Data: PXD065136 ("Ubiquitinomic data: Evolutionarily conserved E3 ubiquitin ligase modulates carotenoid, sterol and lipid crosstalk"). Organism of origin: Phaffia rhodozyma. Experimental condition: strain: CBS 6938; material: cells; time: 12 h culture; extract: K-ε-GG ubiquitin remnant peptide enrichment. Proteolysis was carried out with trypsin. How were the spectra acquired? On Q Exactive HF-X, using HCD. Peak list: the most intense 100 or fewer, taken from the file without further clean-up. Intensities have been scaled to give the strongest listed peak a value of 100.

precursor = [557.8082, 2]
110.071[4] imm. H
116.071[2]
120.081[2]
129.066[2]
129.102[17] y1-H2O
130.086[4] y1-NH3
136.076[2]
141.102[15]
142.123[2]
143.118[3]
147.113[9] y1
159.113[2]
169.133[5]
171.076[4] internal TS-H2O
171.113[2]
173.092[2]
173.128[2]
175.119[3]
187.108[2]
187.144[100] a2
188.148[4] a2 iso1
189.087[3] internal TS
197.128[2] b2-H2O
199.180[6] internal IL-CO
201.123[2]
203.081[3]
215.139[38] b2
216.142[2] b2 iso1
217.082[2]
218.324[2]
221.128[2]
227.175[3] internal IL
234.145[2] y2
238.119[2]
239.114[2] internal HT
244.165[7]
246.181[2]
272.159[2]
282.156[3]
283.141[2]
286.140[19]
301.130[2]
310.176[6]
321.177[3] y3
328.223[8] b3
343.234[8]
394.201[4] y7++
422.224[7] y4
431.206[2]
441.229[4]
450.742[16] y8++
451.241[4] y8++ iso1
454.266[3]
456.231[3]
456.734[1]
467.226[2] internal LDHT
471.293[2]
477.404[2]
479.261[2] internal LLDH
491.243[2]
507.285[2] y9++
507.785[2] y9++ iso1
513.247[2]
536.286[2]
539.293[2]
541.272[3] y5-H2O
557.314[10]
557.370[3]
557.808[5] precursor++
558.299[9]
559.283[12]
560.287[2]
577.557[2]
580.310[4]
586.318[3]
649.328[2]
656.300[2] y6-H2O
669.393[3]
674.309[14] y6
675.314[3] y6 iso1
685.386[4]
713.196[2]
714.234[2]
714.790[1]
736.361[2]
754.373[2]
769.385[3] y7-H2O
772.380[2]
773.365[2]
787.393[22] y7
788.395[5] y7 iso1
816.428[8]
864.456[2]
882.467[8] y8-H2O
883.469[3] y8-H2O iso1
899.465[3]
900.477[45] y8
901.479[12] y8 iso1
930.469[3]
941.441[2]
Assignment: TILLDHTSSK 99%
Theoretical neutral mass: 1113.6030 Da
Precursor mass error: -1.0 ppm
Intensity explained: 63%
Bonds covered: 8 of 9
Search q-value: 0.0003
Taxon: Phaffia rhodozyma
Measured neutral mass: 1113.602 Da
Residues the ladder does not order: D5-H6